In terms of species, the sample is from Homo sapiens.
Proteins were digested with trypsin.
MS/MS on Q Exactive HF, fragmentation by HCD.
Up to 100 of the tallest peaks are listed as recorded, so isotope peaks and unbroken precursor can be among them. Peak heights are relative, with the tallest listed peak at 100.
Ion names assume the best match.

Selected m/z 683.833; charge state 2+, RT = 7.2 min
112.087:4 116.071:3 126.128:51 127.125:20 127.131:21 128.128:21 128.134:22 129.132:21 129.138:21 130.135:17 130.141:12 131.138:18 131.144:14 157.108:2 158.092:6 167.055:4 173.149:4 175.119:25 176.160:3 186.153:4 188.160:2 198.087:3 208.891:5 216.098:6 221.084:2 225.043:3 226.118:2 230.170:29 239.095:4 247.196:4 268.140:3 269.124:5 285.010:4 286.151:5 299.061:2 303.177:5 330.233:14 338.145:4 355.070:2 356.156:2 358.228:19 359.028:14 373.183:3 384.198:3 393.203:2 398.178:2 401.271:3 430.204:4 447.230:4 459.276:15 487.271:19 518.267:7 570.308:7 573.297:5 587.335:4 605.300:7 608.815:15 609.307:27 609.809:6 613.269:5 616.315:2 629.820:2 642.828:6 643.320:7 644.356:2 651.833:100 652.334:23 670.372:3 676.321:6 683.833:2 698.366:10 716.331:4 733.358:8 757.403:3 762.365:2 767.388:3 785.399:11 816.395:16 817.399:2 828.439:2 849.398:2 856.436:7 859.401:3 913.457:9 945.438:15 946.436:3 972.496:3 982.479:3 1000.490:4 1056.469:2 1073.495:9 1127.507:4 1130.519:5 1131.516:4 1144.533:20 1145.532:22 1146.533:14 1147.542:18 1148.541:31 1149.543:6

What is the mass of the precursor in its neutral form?
In daltons, 1365.651, from (m/z − 1.00728) × 2.

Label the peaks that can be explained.
175.12: y1, 303.18: y2, 447.23: y4, 518.27: y5, 605.30: y6, 733.36: y7, 358.23: b1, 487.27: b2, 762.37: b4, 849.40: b5, 157.11: y1-H2O, 158.09: y1-NH3, 286.15: y2-NH3, 373.18: y3-NH3, 430.20: y4-NH3, 716.33: y7-NH3, 816.40: y8-CH4SO, 945.44: y9-CH4SO, 570.31: b3-CH4SO, 698.37: b4-CH4SO, 785.40: b5-CH4SO, 856.44: b6-CH4SO, 913.46: b7-CH4SO, 1000.49: b8-CH4SO, 330.23: a1, 459.28: a2, 651.83: prec-CH4SO^2+, 683.83: prec^2+, 198.09: internal SAG-H2O, 216.10: internal SAG, 112.09: imm R-NH3, 230.17: whole tag, 126.13: reporter ion, 127.13: reporter ion, 127.13: reporter ion, 128.13: reporter ion, 128.13: reporter ion, 129.13: reporter ion, 129.14: reporter ion, 130.14: reporter ion, 130.14: reporter ion, 131.14: reporter ion, 131.14: reporter ion, 652.33: prec-CH4SO^2+ M+1, 817.40: y8-CH4SO M+1, 946.44: y9-CH4SO M+1

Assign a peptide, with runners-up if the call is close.
[TMT6plex]-QEM[Oxidation]QSAGSQR (high, 99%)

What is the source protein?
Heterogeneous nuclear ribonucleoprotein A3 (HNRNPA3, P51991), residues 205 to 214.